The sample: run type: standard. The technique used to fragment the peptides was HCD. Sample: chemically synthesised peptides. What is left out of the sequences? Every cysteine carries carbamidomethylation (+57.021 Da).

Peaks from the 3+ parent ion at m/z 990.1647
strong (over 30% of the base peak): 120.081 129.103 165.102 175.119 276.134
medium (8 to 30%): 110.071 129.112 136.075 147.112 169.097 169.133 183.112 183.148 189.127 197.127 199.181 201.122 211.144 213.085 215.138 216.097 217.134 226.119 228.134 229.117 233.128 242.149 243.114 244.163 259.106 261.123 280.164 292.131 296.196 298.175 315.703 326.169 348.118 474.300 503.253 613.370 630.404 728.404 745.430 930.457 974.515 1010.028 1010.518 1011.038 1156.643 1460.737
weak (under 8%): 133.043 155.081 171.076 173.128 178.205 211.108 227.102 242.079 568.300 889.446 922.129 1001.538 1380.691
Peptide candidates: {"FQVDMTLDANTANNFLLISDDLRSVR": "toss-up, 60%", "none of these": "toss-up, 40%"}
Measured neutral mass: 2967.472 Da
Assignments: F immonium (120.08) | R immonium (129.11) | y1+ (175.12) | b2-NH3+ (259.11) | b2+ (276.13) | y5++ (315.70) | y5+ (630.40) | y6-NH3+ (728.40) | y6+ (745.43) | y8-NH3+ (930.46) | y17++ (974.52) | y18++ (1010.03)